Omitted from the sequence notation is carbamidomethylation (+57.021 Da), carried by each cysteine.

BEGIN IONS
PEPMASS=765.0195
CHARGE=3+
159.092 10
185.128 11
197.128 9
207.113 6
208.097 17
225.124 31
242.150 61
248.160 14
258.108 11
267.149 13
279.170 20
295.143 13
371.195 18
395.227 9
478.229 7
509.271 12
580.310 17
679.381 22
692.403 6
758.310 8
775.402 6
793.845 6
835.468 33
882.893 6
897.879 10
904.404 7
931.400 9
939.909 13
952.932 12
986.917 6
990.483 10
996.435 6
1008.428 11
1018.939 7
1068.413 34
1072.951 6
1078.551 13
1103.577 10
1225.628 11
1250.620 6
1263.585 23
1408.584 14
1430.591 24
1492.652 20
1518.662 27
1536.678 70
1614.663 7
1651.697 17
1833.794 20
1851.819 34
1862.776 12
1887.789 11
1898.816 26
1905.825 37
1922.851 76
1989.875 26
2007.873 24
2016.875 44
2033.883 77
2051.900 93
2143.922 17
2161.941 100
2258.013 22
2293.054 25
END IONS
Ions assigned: 248.160 y2 +TK | 395.227 y3 +F | 509.271 y4 +N | 580.310 y5 +A | 679.381 y6 +V | 835.468 y8 +GV | 1078.551 y10 +GW | 1225.628 y11 +F | 1536.678 y14 +GTD[Cation:Ca] | 1651.697 y15 +D | 882.893 y16 2+ +L | 1851.819 y17 +S | 1922.851 y18 +A | 2051.900 y19 +E | 242.150 b2 +LQ | 371.195 b3 +E | 1068.413 b10 | 1614.663 b15 | 1898.816 b18 +VAN | 1518.662 y14-H2O | 1833.794 y17-H2O | 1905.825 y18-NH3 | 952.932 y18-H2O 2+ | 2033.883 y19-H2O | 2161.941 y20-H2O | 225.124 b2-NH3 | 2293.054 precursor | 258.108 internal QE | 159.092 imm. W
Match: LQEASLDGTDFGWGVVANFTK with a calcium ion in place of two protons (+37.947 Da) (unlocalised)
Match probability: 0.90

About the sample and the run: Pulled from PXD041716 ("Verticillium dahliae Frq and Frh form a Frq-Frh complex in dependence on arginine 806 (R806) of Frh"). The sample material stems from Verticillium dahliae JR2. Recorded for this sample: strain: JR2; material: mycelium; medium: simulated xylem medium; time: 2 days; extract: GFP pull-down eluate. The peptides come from proteins digested with trypsin. The instrument used was Q Exactive HF. Peaks come from MaxQuant's processed lists, in which most multiply charged fragments are given as 1+.